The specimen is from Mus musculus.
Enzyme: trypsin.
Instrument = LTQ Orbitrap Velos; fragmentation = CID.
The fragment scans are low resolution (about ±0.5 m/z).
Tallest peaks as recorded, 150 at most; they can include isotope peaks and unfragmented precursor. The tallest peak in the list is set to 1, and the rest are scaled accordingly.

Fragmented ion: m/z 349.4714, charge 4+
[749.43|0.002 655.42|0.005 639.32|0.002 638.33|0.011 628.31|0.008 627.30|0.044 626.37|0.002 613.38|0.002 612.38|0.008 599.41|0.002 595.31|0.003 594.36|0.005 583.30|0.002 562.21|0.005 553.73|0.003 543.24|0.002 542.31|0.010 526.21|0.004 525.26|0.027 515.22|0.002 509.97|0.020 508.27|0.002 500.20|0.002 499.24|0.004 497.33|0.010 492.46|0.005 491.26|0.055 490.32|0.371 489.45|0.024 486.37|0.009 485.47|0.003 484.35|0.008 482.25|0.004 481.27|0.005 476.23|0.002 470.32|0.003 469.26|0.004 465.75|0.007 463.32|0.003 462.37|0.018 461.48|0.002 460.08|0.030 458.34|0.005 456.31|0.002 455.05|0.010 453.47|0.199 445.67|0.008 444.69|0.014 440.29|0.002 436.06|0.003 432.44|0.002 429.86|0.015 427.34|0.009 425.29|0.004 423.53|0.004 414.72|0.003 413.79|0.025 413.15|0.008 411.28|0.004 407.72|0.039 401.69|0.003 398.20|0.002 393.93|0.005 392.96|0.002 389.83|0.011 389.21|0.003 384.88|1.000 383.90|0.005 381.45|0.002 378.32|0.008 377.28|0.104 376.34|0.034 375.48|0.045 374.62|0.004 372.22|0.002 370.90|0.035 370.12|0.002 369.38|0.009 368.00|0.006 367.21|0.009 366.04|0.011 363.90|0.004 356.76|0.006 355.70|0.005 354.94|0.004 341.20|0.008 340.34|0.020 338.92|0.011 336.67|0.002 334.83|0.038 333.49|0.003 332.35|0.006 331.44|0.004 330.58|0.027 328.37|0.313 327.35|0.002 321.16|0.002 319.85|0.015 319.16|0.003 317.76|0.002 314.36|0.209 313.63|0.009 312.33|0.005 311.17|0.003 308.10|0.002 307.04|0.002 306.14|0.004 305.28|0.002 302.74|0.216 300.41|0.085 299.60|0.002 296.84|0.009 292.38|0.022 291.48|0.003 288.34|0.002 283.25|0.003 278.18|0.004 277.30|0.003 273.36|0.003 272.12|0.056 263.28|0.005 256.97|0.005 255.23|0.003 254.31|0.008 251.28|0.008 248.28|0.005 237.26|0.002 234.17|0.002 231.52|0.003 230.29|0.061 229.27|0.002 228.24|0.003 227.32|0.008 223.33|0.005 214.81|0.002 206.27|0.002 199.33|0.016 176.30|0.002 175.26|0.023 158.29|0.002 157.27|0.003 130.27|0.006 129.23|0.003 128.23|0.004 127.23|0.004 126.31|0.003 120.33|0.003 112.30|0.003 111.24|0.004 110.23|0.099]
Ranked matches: {"(tmt)-FLHLLNRPR": 0.99}
Molecular formula: C62[13C]4H108N19[15N]O13
Calculated mass: 1393.8509 Da
Matched intensity: 73%
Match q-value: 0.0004
From protein: von Willebrand factor A domain-containing protein 8 (Vwa8, Q8CC88)
Neutral mass: 1393.856 Da
Residues the ladder does not order: L5-R7
Ion assignments:
384.88,y_6^2+
490.32,b_2
328.37,y_5^2+
302.74,y_7^3+
314.36,b_3^2+
453.47,y_7^2+
377.28,b_1
110.23,immonium H
272.12,y_2
491.26,b_2 13C
627.30,b_3
370.90,b_4^2+
525.26,y_4-NH3
175.26,y_1
628.31,b_3 13C
378.32,b_1 13C
526.21,y_4-NH3 13C